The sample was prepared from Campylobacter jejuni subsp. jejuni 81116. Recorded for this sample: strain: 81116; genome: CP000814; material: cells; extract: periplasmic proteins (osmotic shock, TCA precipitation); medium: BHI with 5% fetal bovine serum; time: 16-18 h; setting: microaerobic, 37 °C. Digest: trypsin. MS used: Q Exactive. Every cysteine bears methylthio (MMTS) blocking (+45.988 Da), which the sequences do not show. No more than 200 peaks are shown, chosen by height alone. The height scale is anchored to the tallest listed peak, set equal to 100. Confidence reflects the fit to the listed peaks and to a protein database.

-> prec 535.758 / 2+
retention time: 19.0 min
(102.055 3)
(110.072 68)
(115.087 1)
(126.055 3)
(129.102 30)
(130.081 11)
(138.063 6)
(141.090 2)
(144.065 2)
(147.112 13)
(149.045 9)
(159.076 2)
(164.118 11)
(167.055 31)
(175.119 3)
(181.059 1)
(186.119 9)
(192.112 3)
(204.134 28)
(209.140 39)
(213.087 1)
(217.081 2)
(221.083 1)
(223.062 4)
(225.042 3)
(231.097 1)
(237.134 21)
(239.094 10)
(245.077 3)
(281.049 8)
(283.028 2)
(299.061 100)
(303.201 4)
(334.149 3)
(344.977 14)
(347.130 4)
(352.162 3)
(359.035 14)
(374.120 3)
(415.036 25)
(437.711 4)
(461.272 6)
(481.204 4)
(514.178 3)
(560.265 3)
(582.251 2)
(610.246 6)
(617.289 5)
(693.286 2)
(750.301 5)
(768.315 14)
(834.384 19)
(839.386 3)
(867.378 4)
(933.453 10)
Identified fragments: y1 +K (147.112), y2 +G (204.134), y3 +V (303.201), y5 +TG (461.272), y8 +DEE (834.384), y9 +V (933.453), b2 +HV (237.134), b3 +D (352.162), b4 +E (481.204), b5 +E (610.246), b7 +TG (768.315), b8 +V (867.378), y1-H2O (129.102), b3-H2O (334.149), b6-H2O (693.286), b7-H2O (750.301), a2 (209.140), a5 (582.251), a8 (839.386), int. TG (159.076), int. ET-H2O (213.087), int. DE-CO (217.081), int. ET (231.097), int. DE (245.077), int. DEE (374.120), Imm-E (102.055), Imm-H (110.072)
Rank 1: HVDEETGVGK, probability 0.99
Mods: none | Molecular formula: C44H71N13O18 | Share of listed intensity explained: 51% | Cleavages seen: 8 of 9 | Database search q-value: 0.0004 | Measured neutral mass: 1069.501 Da